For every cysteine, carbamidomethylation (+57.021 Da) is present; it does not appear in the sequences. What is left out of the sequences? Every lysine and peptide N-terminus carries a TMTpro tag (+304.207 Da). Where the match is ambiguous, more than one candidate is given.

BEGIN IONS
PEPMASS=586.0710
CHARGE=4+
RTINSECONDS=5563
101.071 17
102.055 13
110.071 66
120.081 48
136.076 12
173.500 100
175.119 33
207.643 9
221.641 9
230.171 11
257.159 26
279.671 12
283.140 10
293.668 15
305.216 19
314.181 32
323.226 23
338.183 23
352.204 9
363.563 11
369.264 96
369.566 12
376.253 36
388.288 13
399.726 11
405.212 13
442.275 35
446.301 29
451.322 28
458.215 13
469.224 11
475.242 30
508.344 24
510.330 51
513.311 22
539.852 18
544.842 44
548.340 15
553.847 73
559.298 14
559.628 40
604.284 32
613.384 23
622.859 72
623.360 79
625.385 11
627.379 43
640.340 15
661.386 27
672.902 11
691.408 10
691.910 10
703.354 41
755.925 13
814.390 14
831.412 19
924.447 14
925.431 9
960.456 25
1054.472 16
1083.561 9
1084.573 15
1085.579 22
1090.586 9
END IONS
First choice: KPGQSFQEQVEHYR (confidence 0.99)
Mods: only the fixed ones
Formula: C92[13C]14H163N25[15N]4O30
Theoretical neutral mass: 2340.2472 Da
Intensity explained: 47%
Species: Mus musculus
Neutral mass: 2340.255 Da
Fragment ions:
- y1+, 175.119
- y2+, 338.183
- y3+, 475.242
- y4+, 604.284
- y5+, 703.354
- y6+, 831.412
- y7+, 960.456
- b1++, 369.264
- b3++, 446.301
- b4++, 510.330
- b5++, 553.847
- b6++, 627.379
- b7++, 691.408
- b8++, 755.925
- y3-NH3+, 458.215
- y6-NH3+, 814.390
- b5-H2O++, 544.842
- internal PGQ, 283.140
- Imm-Q, 101.071
- Imm-E, 102.055
- Imm-H, 110.071
- Imm-F, 120.081
- Imm-Y, 136.076
- cleaved tag, 305.216
- b7++ isotope, 691.910

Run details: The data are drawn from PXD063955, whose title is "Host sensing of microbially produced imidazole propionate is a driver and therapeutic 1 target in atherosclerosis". The biological material was derived from Mus musculus. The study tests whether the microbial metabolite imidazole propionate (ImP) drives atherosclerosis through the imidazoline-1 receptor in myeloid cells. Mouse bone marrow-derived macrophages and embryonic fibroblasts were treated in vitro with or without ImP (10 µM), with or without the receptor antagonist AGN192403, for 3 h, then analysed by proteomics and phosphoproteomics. The enzyme used for digestion was trypsin. Note that the data were acquired on Orbitrap Fusion with HCD fragmentation.